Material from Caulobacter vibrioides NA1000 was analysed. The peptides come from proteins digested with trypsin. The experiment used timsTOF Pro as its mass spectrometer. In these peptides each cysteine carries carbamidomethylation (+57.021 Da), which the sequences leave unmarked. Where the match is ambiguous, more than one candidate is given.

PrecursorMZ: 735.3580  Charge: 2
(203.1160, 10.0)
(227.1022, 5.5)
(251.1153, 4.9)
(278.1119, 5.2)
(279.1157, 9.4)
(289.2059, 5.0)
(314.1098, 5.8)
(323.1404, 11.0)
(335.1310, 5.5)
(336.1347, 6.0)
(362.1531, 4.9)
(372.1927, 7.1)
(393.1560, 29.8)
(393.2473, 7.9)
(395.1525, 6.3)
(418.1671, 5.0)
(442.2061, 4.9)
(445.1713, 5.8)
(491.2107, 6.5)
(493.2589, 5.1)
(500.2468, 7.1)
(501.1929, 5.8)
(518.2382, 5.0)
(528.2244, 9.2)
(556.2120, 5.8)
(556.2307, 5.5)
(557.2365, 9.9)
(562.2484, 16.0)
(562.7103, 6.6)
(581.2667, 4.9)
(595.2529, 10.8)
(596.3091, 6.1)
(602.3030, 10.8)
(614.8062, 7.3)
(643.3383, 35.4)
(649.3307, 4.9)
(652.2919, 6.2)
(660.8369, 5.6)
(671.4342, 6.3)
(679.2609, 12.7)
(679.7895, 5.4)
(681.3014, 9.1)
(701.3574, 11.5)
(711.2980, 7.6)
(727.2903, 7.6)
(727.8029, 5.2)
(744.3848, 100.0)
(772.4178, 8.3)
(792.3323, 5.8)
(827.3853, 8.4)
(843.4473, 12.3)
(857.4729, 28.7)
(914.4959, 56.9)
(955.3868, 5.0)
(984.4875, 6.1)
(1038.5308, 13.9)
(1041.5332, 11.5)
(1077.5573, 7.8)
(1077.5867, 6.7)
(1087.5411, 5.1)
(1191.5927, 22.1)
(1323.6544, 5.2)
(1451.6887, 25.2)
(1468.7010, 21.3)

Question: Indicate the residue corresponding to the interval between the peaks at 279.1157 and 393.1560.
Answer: That is a gap of 114.0403, so it matches asparagine (N) (residue mass 114.0429).

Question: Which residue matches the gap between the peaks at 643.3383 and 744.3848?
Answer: Delta = 101.0465; match: threonine (T) (residue mass 101.0477).

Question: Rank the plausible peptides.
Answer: FMNYGITPEELR
Confidence in the match: 0.99

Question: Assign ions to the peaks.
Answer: 643.3383 y(5)+, 744.3848 y(6)+, 857.4729 y(7)+, 914.4959 y(8)+, 1077.5573 y(9)+, 1191.5927 y(10)+, 596.3091 y(10)++, 279.1157 b(2)+, 393.1560 b(3)+, 556.2307 b(4)+, 827.3853 b(7)+, 528.2244 a(4)+, 227.1022 internal PE, 278.1119 internal NY

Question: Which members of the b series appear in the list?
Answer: b2, b3, b4 and b7.

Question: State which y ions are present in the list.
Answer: y5, y6, y7, y8, y9 and y10.

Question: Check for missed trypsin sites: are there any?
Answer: It has none.